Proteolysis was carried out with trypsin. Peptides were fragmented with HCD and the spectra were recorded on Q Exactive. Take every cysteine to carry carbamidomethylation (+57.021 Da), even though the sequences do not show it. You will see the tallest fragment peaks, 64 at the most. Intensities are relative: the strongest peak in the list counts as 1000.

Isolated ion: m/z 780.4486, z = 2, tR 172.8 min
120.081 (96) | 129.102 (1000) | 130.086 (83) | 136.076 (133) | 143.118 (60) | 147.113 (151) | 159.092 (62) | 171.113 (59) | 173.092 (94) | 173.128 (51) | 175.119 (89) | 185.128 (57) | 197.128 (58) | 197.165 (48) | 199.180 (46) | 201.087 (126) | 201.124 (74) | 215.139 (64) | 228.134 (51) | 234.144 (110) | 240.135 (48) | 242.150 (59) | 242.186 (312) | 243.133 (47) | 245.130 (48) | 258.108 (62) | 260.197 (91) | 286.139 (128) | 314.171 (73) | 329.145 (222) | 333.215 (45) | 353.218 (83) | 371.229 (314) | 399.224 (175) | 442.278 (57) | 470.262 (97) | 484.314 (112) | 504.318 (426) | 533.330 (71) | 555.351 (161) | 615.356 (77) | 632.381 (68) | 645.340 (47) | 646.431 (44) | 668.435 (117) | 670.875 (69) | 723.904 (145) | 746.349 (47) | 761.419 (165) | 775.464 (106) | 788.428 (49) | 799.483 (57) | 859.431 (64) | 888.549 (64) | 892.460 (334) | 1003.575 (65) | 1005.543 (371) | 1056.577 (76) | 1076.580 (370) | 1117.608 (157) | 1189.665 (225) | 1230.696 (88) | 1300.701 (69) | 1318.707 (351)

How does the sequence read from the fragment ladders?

The precursor ion at m/z 780.4486 carries charge 2+, so its neutral mass is 1558.883 Da.

For the y series, read from the C-terminus and start from water plus a proton (19.018):
y1 147.113: +128.095 = K
y2 260.197: +113.084 = L/I
y4 504.318: +244.121 = a gap that could be F + P, or L/I + M
y5 632.381: +128.063 = Q
y6 761.419: +129.038 = E
y7 892.460: +131.041 = M
y8 1005.543: +113.083 = L/I
y9 1076.580: +71.037 = A
y10 1189.665: +113.085 = L/I
y11 1318.707: +129.042 = E
Delta (MH+ - last y): 241.18 = a gap that could be K + L/I

From the N-terminus, the b series, with one proton (1.007) as its origin:
b2 242.186: +241.179 = a gap that could be K + L/I
b3 371.229: +129.043 = E
b4 484.314: +113.085 = L/I
b5 555.351: +71.037 = A
b6 668.435: +113.084 = L/I
b? 1056.577: +388.142 = a gap of unknown composition
b? 1300.701: +244.124 = a gap that could be F + P, or L/I + M
Last b -> MH+ - H2O (whole peptide): 241.18 = a gap that could be K + L/I

Reading, N- to C-terminus: [241.179 Da]ELALMEQ[244.124 Da]LK (unresolved stretches are given as masses). Each L may be isoleucine.

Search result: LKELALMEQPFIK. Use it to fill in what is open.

LK accounts for the 241.179 gap (calc. 241.179).
PF accounts for the 244.124 gap (calc. 244.121).
Its calculated mass is 1558.879 Da, and the precursor gives 1558.883.

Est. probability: 99%
What each peak is:
120.081	imm(F)
129.102	y1-H2O
130.086	y1-NH3
147.113	y1
185.128	internal-LA
215.139	internal-EL-CO
242.186	b2
243.133	internal-EL
245.130	internal-LM
258.108	internal-EQ
260.197	y2
314.171	internal-ELA
353.218	b3-H2O
371.229	b3
484.314	b4
504.318	y4
555.351	b5
615.356	y5-NH3
632.381	y5
668.435	b6
723.904	y12 2+
761.419	y6
892.460	y7
1005.543	y8
1056.577	b9
1076.580	y9
1189.665	y10
1300.701	b11
1318.707	y11